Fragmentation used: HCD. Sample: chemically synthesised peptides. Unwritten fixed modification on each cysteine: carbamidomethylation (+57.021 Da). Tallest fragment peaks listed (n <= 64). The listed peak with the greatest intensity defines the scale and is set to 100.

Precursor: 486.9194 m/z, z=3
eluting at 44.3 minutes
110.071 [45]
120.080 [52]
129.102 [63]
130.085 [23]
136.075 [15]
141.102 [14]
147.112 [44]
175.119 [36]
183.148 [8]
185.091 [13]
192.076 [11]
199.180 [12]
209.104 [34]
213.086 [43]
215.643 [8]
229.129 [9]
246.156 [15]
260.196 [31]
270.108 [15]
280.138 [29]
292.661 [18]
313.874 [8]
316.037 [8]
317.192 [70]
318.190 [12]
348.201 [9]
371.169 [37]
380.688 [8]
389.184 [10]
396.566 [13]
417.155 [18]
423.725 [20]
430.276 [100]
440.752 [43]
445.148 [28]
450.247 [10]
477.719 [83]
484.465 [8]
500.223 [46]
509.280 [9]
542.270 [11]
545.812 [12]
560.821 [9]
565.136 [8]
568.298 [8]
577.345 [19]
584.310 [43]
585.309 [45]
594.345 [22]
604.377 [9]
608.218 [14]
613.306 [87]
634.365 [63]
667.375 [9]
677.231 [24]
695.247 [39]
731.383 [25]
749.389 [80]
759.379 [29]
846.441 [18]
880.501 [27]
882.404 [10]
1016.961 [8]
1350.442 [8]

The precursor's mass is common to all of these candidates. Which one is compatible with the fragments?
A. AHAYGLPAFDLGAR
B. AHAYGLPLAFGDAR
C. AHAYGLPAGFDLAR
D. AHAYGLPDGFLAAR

Chosen: D (AHAYGLPDGFLAAR).

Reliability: 99%
Annotated peaks: 175.119 y1, 246.156 y2, 317.192 y3, 430.276 y4, 215.643 y4^2+, 577.345 y5, 634.365 y6, 749.389 y7, 846.441 y8, 423.725 y8^2+, 209.104 b2, 280.138 b3, 500.223 b5, 613.306 b6, 882.404 b9, 229.129 y2-NH3, 731.383 y7-H2O, 585.309 a6, 185.091 int(PD-CO), 213.086 int(PD), 270.108 int(PDG), 110.071 Imm-H, 120.080 Imm-F, 136.075 Imm-Y